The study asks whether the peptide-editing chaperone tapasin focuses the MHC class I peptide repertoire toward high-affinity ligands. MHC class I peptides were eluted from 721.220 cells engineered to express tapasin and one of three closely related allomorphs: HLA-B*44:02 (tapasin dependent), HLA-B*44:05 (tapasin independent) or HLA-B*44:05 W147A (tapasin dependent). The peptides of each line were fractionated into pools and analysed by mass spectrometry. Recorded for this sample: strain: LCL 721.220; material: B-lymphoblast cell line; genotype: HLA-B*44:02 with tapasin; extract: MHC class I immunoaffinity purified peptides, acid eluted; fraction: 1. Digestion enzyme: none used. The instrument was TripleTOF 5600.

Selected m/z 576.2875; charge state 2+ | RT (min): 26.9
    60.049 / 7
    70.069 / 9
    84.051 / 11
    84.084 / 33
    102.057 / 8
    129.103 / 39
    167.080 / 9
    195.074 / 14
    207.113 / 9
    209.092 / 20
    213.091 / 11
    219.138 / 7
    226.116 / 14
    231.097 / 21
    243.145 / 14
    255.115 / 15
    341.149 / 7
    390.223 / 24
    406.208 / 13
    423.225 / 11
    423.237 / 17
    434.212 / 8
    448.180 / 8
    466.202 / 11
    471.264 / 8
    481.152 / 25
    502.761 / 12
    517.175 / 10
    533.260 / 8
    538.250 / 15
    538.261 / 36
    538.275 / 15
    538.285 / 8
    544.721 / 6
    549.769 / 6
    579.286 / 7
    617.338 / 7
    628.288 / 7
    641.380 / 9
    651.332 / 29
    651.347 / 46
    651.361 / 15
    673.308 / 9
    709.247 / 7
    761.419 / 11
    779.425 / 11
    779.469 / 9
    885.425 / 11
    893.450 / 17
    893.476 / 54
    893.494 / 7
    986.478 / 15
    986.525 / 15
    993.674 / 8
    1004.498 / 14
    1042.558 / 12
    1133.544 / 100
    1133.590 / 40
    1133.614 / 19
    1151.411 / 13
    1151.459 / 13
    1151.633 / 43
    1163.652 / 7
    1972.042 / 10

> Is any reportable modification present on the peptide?
Modifications to report: none.

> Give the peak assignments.
y3 (423.237) | y4 (538.261) | y5 (651.347) | y6(2+) (390.223) | y7 (893.476) | b7 (885.425) | b8 (986.478) | y3-NH3 (406.208) | y6-H2O (761.419) | y8-H2O (1004.498) | y8-H2O(2+) (502.761) | b7-H2O(2+) (434.212) | a2 (231.097)

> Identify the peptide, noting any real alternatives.
EENKIDRTF
Confidence: high

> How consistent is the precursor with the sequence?
m/z calculated: 576.2882. Resulting error: -1.2 ppm.

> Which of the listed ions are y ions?
y3, y4, y5, y6 and y7.